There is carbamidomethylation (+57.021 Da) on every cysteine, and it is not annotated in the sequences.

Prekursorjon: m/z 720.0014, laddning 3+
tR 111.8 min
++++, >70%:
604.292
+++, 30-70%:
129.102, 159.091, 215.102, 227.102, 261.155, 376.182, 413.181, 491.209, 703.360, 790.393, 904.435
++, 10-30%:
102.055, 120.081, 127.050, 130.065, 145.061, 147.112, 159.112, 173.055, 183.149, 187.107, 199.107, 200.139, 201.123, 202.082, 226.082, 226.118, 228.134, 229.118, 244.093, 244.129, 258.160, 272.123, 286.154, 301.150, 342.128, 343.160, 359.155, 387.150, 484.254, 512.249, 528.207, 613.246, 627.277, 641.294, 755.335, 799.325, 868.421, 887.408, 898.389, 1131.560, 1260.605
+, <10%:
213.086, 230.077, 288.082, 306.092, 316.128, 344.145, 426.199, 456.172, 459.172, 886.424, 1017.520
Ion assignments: immonium E 102.055, y1-H2O 129.102, a2 145.061, y1 147.112, immonium W 159.091, internal SV-CO 159.112, b2 173.055, internal SV 187.107, internal PE-CO 199.107, internal NL-CO 200.139, internal VE-CO 201.123, internal NS 202.082, internal DP 213.086, internal DV 215.102, internal EN-H2O 226.082, internal PE 227.102, internal NL 228.134, internal VE 229.118, internal DN 230.077, internal EN 244.093, a3 244.129, internal WV-CO 258.160, y2 261.155, b3 272.123, internal WV 286.154, internal NSV 301.150, internal EW 316.128, internal DPE 342.128, internal VEN 343.160, internal LDD 344.145, y3-NH3 359.155, y3 376.182, b4 387.150, internal PEW 413.181, y4 491.209, internal PEWV 512.249, internal DPEW 528.207, y5 604.292, b6 613.246, internal PEWVE 641.294, y6 703.360, internal PEWVEN 755.335, y7 790.393, b7 799.325, y15 2+ 886.424, y8-NH3 887.408, b8 898.389, y8 904.435, y9 1017.520, y10 1131.560, y11 1260.605
Candidates:
1) GDVDPEWVENLNSVLDDNK: very high, 99%
Precursor error: -1.8 ppm | Taxon: Homo sapiens | Observed mass: 2156.982 Da | Order not shown by the fragments: G1-D2, P5-E6

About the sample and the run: Sample organism: Homo sapiens. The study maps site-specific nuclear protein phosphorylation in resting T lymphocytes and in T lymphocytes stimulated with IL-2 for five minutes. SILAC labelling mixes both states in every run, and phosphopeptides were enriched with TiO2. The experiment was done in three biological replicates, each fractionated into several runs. Sample details: material: T lymphocyte nuclei; extract: TiO2 phosphopeptide enrichment; silac mix: resting vs IL-2 stimulated 5 min. The experiment used HCD for fragmentation.